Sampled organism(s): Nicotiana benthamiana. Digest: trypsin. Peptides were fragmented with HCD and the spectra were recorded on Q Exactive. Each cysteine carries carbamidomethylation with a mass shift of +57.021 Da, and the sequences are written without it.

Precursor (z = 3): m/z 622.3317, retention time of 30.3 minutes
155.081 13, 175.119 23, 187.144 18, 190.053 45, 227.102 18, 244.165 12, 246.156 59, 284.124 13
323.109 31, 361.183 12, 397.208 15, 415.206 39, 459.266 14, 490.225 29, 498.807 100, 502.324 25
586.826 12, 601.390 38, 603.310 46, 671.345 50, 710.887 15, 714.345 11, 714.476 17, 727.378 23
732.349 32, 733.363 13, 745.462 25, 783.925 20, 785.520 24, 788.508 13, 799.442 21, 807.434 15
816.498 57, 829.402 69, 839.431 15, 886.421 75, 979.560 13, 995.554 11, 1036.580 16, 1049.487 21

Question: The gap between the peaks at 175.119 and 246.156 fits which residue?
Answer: Observed difference: 71.037. Matching residue: alanine (A). Residue mass: 71.037.

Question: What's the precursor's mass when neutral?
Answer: The calculation (m/z − 1.00728) × 3 returns 1863.973 Da.

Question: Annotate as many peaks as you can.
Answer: [(175.119, "y1 +R"), (246.156, "y2 +A"), (361.183, "y3 +D"), (490.225, "y4 +E"), (603.310, "y5 +L"), (732.349, "y6 +E"), (829.402, "y7 +P"), (415.206, "y7^2+"), (886.421, "y8 +G"), (1049.487, "y9 +Y"), (745.462, "b7"), (816.498, "b8 +A"), (979.560, "b9 +Y"), (1036.580, "b10 +G"), (714.345, "y6-H2O"), (155.081, "int(GP)"), (227.102, "int(PE)"), (284.124, "int(GPE)"), (397.208, "int(GPEL)")]

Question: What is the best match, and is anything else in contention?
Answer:
1) KILVYGAAYGPELEDAR [0.99]